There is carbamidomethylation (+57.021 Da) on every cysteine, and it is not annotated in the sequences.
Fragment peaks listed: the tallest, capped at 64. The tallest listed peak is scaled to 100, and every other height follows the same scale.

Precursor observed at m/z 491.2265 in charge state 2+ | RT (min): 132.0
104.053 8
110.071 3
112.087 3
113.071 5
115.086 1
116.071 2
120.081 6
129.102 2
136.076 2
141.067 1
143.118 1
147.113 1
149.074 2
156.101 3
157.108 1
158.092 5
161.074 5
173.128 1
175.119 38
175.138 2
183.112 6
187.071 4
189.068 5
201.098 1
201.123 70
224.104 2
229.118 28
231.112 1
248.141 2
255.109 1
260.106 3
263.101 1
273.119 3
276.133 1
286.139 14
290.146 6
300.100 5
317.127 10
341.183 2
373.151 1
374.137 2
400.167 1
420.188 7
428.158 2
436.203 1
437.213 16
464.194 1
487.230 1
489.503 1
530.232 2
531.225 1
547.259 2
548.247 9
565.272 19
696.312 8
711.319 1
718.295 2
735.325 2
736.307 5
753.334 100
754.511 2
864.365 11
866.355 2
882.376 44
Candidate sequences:
1) VEGMQFDR	99%
Mods: none
Chemical formula: C41H64N12O14S
Precursor mass error: -0.1 ppm
Backbone bonds with an ion: 7 of 7
Observed mass: 980.438 Da
Specificity: one end was not made by the enzyme
Explained peaks: {"y1": 175.12, "y2": 290.15, "y3": 437.21, "y4": 565.27, "y5": 696.31, "y6": 753.33, "y7": 882.38, "b2": 229.12, "b3": 286.14, "y1-H2O": 157.11, "y1-NH3": 158.09, "y2-NH3": 273.12, "y3-NH3": 420.19, "y4-H2O": 547.26, "y4-NH3": 548.25, "y6-H2O": 735.33, "y6-NH3": 736.31, "y7-H2O": 864.37, "a2": 201.12, "internal GM-CO": 161.07, "internal EG": 187.07, "internal GM": 189.07, "internal QF-CO": 248.14, "internal MQ": 260.11, "internal FD": 263.10, "internal QF": 276.13, "internal GMQ": 317.13, "internal GMQF": 464.19, "imm(M)": 104.05, "imm(R-NH3)": 112.09, "imm(F)": 120.08}

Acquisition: In terms of species, the sample is from Cupriavidus metallidurans CH34. Sample conditions: medium: Tris-buffered mineral salt medium with sodium gluconate. Enzyme: trypsin. The instrument was Orbitrap Exploris 480, and the fragmentation method was HCD.